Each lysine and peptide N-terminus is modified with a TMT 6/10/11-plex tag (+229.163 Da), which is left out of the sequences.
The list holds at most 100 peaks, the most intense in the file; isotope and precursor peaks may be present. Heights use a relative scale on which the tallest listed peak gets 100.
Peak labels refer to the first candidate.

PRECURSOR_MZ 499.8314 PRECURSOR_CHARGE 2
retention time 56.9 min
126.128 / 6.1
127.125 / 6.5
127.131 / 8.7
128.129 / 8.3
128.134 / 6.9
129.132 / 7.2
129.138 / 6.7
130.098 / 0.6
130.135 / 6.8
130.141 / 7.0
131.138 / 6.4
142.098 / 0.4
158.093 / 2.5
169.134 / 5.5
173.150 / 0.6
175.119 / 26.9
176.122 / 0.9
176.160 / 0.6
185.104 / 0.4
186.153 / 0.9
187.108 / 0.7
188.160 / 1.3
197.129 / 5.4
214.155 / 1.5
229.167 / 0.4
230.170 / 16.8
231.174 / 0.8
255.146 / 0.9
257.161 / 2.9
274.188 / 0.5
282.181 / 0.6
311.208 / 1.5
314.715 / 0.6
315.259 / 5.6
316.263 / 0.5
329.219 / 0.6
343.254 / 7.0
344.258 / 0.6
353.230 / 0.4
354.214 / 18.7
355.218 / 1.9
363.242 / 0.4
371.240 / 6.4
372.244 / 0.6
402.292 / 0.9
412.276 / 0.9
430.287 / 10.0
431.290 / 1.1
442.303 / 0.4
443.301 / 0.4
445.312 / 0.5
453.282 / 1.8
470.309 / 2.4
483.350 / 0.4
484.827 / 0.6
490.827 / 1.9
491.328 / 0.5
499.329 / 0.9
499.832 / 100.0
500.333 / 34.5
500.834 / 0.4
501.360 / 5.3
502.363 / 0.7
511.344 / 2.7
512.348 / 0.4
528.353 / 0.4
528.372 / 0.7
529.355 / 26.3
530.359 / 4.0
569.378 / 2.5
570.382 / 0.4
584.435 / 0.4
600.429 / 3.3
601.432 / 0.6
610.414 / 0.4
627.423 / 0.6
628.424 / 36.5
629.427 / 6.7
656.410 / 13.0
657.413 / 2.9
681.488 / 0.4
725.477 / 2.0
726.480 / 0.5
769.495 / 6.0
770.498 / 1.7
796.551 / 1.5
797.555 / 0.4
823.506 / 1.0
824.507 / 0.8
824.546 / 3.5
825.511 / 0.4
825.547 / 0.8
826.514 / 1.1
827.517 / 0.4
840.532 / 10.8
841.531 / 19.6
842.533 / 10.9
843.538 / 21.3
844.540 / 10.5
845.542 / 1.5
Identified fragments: 126.128 (reporter), 127.125 (reporter), 127.131 (reporter), 128.129 (reporter), 128.134 (reporter), 129.132 (reporter), 129.138 (reporter), 130.135 (reporter), 130.141 (reporter), 131.138 (reporter), 158.093 (y1-NH3), 169.134 (internal VP-CO), 175.119 (y1), 176.122 (y1 13C), 187.108 (internal SV), 197.129 (internal VP), 230.170 (whole tag), 231.174 (whole tag 13C), 257.161 (y2-NH3), 274.188 (y2), 315.259 (a1), 316.263 (a1 13C), 343.254 (b1), 344.258 (b1 13C), 353.230 (y3-H2O), 354.214 (y3-NH3), 355.218 (y3-NH3 13C), 371.240 (y3), 372.244 (y3 13C), 402.292 (a2), 412.276 (b2-H2O), 430.287 (b2), 431.290 (b2 13C), 453.282 (y4-NH3), 470.309 (y4), 490.827 (precursor-H2O^2), 491.328 (precursor-H2O^2 13C), 499.832 (precursor^2), 500.333 (precursor^2 13C), 500.834 (precursor^2 13C2), 511.344 (b3-H2O), 512.348 (b3-H2O 13C), 529.355 (b3), 530.359 (b3 13C), 569.378 (y5), 570.382 (y5 13C), 600.429 (a4), 601.432 (a4 13C), 610.414 (b4-H2O), 628.424 (b4), 629.427 (b4 13C), 656.410 (y6), 657.413 (y6 13C), 725.477 (b5), 726.480 (b5 13C), 796.551 (a6), 797.555 (a6 13C), 824.546 (b6), 825.547 (b6 13C)
Plausible peptides:
#1 LSVVPVR: 99%
Calculated monoisotopic mass: 997.6487 Da
Explained intensity: 80%
Bonds covered: 6 of 6
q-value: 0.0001
Source protein: Small ribosomal subunit protein uS5 (RpS2, P31009)
Organism: Drosophila melanogaster
Order taken from the database: none

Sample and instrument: Source organism: Drosophila melanogaster. Sample conditions: run type: fraction series; strain: w1118; material: thorax (skeletal muscle), male; mixed conditions: age 1 week and 8 weeks; fraction: 6. Peptides were generated by digestion with trypsin. The measurements used Orbitrap Fusion as the mass spectrometer and HCD for fragmentation.